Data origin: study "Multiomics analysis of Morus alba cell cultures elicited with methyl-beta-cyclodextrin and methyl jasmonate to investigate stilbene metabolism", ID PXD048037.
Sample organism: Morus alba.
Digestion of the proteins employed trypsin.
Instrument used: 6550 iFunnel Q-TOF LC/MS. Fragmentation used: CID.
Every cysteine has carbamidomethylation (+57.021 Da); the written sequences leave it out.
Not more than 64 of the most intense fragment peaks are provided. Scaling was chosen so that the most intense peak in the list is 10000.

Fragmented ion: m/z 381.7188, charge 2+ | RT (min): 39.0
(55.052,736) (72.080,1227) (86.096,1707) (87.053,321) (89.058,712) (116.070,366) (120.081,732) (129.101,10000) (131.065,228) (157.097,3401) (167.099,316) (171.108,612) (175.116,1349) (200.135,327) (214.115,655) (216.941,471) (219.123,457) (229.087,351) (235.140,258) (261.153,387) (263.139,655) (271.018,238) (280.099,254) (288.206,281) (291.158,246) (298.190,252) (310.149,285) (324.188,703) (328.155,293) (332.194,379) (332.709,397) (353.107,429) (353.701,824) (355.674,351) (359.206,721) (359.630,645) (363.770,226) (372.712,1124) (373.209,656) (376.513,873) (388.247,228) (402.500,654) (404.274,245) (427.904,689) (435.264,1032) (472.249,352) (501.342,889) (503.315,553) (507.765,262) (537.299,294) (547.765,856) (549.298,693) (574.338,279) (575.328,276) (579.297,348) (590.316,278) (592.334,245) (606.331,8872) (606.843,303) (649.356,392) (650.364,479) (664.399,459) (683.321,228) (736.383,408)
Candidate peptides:
1. GVGNFLR 90%
Modifications: none | Elemental formula: C34H55N11O9 | Error: +6.1 ppm | Explained intensity: 59% | Bond coverage: 4 of 6 | Protein match: NADH dehydrogenase [ubiquinone] 1 alpha subcomplex subunit 12 (L484_019693, W9QKF5) | Order not shown by the fragments: G1-V2, F5-L6
Identified fragments:
129.10: a2+
606.33: y5+
157.10: b2+
86.10: imm L/I
175.12: y1+
72.08: imm V
372.71: parent-H2O++
435.26: y3+
120.08: imm F
549.30: y4+
214.12: b3+
87.05: imm N
328.16: b4+
310.15: b4-H2O+